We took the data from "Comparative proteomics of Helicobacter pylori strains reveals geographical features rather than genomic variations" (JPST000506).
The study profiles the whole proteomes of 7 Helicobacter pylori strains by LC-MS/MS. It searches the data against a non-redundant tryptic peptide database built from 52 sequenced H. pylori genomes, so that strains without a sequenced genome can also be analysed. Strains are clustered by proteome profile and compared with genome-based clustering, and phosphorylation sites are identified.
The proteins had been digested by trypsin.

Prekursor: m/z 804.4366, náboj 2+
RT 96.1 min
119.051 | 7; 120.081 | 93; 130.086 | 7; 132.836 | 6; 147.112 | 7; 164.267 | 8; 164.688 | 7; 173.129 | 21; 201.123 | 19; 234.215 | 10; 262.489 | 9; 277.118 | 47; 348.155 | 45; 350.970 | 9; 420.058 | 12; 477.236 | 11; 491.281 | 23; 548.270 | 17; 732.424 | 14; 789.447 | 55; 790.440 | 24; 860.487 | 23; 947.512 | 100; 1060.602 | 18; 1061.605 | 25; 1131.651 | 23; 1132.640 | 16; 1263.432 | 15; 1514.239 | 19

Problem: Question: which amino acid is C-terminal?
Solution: The residue is lysine (K).

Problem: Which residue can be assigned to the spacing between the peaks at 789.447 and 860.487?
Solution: The gap comes to 71.040. The residue that fits is alanine (A), residue mass 71.037.

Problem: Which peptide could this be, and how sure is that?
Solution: SLFEALSAGLQSSGLK
Conf.: 99%
Alternative assignments: none

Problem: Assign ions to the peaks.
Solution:
  947.512 y10
  120.081 immonium F
  789.447 y8
  277.118 FE internal
  348.155 FEA internal
  790.440 y8 isotope
  1131.651 y12
  860.487 y9
  491.281 y5
  173.129 a2
  201.123 b2
  1060.602 y11
  548.270 b5
  1132.640 y12 isotope
  732.424 y7
  477.236 b4
  130.086 y1-NH3
  147.112 y1

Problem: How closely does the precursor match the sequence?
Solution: Referenced to the computed m/z of 804.4356, the error is +1.2 ppm.

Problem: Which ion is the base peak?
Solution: Identity of m/z 947.512: y10 - the last 10 residues (SAGLQSSGLK), charge 1+.

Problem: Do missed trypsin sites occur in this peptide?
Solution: Missed cleavages: none.

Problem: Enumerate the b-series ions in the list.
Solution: b2, b4 and b5.